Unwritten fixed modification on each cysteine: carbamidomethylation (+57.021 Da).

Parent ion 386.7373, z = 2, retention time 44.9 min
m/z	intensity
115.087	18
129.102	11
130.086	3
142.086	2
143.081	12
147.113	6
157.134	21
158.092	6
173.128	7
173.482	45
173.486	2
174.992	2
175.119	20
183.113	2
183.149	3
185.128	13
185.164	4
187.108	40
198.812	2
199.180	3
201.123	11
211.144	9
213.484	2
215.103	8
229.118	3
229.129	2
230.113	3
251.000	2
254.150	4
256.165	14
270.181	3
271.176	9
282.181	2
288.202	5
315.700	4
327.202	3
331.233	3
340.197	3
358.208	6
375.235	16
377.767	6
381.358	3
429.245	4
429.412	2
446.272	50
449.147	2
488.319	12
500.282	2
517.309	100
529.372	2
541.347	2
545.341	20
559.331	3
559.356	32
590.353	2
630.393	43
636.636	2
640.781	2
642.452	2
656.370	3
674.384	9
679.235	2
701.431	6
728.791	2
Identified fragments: 115.087 [a2], 143.081 [b2], 157.134 [internal AL-CO], 158.092 [y1-NH3], 173.128 [internal SL-CO], 175.119 [y1], 183.113 [internal SL-H2O], 185.128 [internal AL], 201.123 [internal SL], 230.113 [internal AAS], 256.165 [b3], 271.176 [y2-NH3], 288.202 [y2], 315.700 [y6++], 327.202 [b4], 358.208 [y3-NH3], 375.235 [y3], 429.245 [y4-NH3], 446.272 [y4], 500.282 [y5-NH3], 517.309 [y5], 630.393 [y6], 701.431 [y7]
Proposed sequence: AALAASLR
Confidence: 0.50
Runners-up: AAIAASLR (0.50)
These differ only by I and L, which have the same mass.

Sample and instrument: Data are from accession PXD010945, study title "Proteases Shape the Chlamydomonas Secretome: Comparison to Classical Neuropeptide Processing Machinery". This one is from Chlamydomonas reinhardtii. Sample conditions: material: soluble secretome of mating gametes; extract: SDS-PAGE gel slice, tryptic digest. Digest: trypsin. Instrument used: Orbitrap Fusion. Fragmentation used: HCD.